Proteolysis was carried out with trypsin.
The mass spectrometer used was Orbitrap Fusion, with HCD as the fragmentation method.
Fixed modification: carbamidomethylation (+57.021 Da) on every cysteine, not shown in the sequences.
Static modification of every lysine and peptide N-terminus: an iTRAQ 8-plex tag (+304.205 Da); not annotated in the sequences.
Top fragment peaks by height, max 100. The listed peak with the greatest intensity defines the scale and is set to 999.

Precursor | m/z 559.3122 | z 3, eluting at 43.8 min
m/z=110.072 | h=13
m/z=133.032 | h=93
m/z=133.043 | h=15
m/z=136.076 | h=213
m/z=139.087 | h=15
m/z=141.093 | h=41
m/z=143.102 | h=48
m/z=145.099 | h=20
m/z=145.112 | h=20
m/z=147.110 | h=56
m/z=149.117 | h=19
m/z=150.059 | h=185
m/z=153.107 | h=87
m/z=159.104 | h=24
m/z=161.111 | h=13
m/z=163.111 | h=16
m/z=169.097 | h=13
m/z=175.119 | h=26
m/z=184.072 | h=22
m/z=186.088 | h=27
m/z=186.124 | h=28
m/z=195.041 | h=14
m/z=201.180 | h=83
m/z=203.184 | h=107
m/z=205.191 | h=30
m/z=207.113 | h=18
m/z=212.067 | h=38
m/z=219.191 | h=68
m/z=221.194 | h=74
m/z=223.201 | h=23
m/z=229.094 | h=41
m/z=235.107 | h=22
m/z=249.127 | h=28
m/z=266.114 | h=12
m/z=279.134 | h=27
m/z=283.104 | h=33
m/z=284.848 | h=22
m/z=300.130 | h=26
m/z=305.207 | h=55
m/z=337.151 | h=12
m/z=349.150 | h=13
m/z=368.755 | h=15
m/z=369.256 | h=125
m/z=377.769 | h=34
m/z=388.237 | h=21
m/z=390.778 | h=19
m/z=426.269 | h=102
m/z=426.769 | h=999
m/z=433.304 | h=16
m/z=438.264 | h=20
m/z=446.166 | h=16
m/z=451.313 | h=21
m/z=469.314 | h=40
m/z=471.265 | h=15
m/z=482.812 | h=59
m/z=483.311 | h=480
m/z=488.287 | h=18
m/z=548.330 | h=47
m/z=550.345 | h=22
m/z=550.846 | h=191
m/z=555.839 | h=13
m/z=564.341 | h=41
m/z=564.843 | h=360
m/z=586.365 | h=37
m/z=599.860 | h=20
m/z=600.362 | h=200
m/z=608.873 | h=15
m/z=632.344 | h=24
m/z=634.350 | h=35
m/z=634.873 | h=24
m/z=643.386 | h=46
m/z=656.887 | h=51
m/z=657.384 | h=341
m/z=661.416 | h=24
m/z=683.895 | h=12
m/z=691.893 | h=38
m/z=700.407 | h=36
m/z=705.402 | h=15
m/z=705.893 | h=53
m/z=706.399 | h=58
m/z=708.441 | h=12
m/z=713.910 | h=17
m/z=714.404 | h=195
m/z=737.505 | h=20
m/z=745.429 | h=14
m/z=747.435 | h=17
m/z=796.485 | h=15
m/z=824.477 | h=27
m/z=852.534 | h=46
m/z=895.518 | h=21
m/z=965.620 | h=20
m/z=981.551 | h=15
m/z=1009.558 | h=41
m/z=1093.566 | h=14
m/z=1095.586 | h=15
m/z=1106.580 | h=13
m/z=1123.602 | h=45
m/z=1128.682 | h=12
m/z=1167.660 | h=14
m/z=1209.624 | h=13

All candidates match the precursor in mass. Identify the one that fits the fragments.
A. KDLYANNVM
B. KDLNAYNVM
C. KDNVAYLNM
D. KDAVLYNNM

Answer: A

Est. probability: 99%
Explained peaks:
136.08: immonium Y
150.06: y1
186.09: internal AN
207.11: internal YA-CO
229.09: internal NN
235.11: internal YA
249.13: y2
300.13: internal ANN
349.15: internal YAN
369.26: b1^2
426.77: b2^2
483.31: b3^2
555.84: b4-H2O^2
564.84: b4^2
600.36: b5^2
657.38: b6^2
705.40: b7-H2O^2
705.89: b7-NH3^2
706.40: b7-NH3^2+i
714.40: b7^2
737.51: b1
852.53: b2
965.62: b3
1128.68: b4